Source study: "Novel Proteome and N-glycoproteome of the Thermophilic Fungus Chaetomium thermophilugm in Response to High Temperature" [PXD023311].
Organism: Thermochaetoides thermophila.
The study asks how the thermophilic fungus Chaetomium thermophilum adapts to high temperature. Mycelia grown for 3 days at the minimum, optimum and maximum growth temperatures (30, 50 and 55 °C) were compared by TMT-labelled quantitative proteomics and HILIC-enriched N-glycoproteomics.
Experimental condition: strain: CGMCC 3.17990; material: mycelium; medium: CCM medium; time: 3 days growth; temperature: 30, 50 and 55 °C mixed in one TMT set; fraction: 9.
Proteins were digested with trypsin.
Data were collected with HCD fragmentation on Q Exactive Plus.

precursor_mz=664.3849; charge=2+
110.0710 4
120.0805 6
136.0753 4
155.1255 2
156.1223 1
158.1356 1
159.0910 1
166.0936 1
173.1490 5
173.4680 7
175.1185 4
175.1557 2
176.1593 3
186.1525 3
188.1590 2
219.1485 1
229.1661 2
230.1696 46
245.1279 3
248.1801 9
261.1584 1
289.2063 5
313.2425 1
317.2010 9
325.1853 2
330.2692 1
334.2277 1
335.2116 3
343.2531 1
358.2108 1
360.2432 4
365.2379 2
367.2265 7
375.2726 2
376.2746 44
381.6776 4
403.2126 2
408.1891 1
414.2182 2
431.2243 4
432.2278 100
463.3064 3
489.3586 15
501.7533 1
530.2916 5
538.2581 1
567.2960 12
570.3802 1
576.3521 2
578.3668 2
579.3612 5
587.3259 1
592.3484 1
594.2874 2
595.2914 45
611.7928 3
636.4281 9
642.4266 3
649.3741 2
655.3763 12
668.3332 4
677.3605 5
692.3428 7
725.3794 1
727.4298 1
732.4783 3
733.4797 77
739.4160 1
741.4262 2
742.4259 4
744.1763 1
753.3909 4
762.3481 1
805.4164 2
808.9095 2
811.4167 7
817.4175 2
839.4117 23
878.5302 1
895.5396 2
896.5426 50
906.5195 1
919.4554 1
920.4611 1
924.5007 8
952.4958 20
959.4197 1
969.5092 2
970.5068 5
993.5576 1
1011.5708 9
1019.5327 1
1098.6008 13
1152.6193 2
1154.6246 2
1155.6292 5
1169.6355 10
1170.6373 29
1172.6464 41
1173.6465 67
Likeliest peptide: [+229.1629]-SDYPFIK[+229.1629]
Posterior probability: 99%
Mods: a TMT 6/10/11-plex tag on the N-terminus and a TMT 6/10/11-plex tag on K7; Precursor mass error: -2.8 ppm; Cleavages seen: 6 of 6; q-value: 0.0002; Source protein: Vesicular-fusion protein SEC18 (CTHT_0006660, G0RYH0); Residues: 685-691; Protein's organism: Chaetomium thermophilum; Measured neutral mass: 1326.755 Da; Residues whose order the peaks leave open: none
Fragment ions: {"432.23": "b2", "733.48": "y4", "896.54": "y5", "230.17": "whole tag", "595.29": "b3", "376.27": "y1", "839.41": "b5", "952.50": "b6", "489.36": "y2", "655.38": "prec-H2O++", "567.30": "a3", "317.20": "b1", "636.43": "y3", "1011.57": "y6", "924.50": "a6", "692.34": "b4", "811.42": "a5", "120.08": "Imm-F", "289.21": "a1", "136.08": "Imm-Y", "245.13": "internal PF", "414.22": "b2-H2O", "408.19": "internal YPF", "261.16": "internal FI", "358.21": "internal PFI", "993.56": "y6-H2O"}